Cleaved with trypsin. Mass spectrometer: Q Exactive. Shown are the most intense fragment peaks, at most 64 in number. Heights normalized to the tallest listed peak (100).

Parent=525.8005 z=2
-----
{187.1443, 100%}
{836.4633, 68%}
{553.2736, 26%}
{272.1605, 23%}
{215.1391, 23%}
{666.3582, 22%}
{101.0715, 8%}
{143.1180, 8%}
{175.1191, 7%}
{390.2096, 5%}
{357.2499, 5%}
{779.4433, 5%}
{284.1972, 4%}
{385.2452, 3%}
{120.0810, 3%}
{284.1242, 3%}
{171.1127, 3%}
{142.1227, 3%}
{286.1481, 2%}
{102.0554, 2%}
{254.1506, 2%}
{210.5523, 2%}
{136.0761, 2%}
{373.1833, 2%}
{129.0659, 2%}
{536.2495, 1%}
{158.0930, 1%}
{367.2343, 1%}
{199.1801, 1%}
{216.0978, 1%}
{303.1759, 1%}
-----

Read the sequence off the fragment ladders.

The 2+ precursor at m/z 525.8005 corresponds to a neutral mass of 1049.586 Da.

y series from the C-terminal end, starting value H2O + H+ (19.018):
y1 175.1191: +156.1013 = R
y2 303.1759: +128.0568 = Q
y3 390.2096: +87.0337 = S
y4 553.2736: +163.0640 = Y
y5 666.3582: +113.0846 = L/I
y6 779.4433: +113.0851 = L/I
y7 836.4633: +57.0200 = G
Delta (MH+ - last y): 214.13 = a mass that would fit L/I + T

Stepping through the b ions from the N-terminus, beginning from a proton (1.007):
b2 215.1391: +214.1318 = a mass that would fit L/I + T
b3 272.1605: +57.0214 = G
b4 385.2452: +113.0847 = L/I

Result: {214.1318}GLLYSQR, incomplete where a mass is shown. I and L are not distinguished.

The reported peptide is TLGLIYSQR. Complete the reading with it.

- TL: calculated 214.132, observed 214.1318
Whole peptide: calculated 1049.587 Da, measured 1049.586.

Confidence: 0.99
Peak annotations:
ion	m/z
Imm-Q	101.0715
Imm-Y	136.0761
internal-LG-28	143.1180
y1-17	158.0930
internal-LG	171.1127
y1	175.1191
a2	187.1443
b2	215.1391
internal-SQ	216.0978
b3-18	254.1506
b3	272.1605
internal-LGL	284.1972
y2-17	286.1481
y2	303.1759
a4	357.2499
b4-18	367.2343
y3-17	373.1833
b4	385.2452
y3	390.2096
y4-17	536.2495
y4	553.2736
y5	666.3582
y6	779.4433
y7	836.4633